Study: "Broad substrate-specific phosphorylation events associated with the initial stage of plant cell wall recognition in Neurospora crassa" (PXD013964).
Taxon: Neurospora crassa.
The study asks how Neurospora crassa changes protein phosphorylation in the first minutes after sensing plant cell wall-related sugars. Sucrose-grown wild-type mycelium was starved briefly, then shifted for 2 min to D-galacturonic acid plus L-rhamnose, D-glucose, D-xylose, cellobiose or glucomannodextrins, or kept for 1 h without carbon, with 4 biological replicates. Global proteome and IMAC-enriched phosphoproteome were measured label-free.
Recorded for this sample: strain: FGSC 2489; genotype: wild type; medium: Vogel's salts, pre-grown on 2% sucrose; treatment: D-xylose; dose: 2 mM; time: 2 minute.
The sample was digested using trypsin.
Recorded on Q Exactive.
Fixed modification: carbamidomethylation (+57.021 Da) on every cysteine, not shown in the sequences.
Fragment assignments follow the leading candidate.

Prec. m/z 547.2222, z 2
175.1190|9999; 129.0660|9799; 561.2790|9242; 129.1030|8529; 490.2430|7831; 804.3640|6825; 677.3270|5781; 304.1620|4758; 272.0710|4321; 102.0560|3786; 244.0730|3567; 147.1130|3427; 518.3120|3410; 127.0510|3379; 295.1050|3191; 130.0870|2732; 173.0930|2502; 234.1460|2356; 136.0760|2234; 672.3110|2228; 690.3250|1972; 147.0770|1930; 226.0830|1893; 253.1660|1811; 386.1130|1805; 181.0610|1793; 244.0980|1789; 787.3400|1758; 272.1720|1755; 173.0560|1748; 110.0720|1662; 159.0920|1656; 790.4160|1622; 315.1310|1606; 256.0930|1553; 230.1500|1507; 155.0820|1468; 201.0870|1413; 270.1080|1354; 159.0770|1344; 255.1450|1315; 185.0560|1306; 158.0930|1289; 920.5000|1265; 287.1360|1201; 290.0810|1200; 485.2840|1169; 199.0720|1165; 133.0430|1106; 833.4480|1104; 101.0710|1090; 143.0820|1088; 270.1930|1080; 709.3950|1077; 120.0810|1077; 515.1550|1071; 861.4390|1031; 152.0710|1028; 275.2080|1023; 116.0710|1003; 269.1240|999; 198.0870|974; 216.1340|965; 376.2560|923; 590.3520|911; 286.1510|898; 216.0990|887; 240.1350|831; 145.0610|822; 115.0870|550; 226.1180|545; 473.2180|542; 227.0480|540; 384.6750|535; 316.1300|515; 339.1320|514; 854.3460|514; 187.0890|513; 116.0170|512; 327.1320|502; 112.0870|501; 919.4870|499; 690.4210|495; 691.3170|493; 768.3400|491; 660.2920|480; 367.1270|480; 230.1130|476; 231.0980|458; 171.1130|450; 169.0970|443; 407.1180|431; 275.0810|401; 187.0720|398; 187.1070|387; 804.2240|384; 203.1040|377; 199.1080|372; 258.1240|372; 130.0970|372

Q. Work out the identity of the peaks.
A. y1+ +R at 175.1190, y2+ +E at 304.1620, y3+ +W at 490.2430, y4+ +A at 561.2790, y5+ +E at 690.3250, y6+ +N at 804.3640, b2+ +EC at 290.0810, y1-NH3+ at 158.0930, y2-H2O+ at 286.1510, y2-NH3+ at 287.1360, y3-NH3+ at 473.2180, y5-H2O+ at 672.3110, y6-NH3+ at 787.3400, b2-H2O+ at 272.0710, b3-H2O+ at 386.1130, b4-H2O+ at 515.1550, a1+ at 102.0560, internal-NEA at 315.1310, imm. R-NH3 at 112.0870, imm. C(cam) at 133.0430, imm. W at 159.0920

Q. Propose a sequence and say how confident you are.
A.
1) ECNEAWER [high]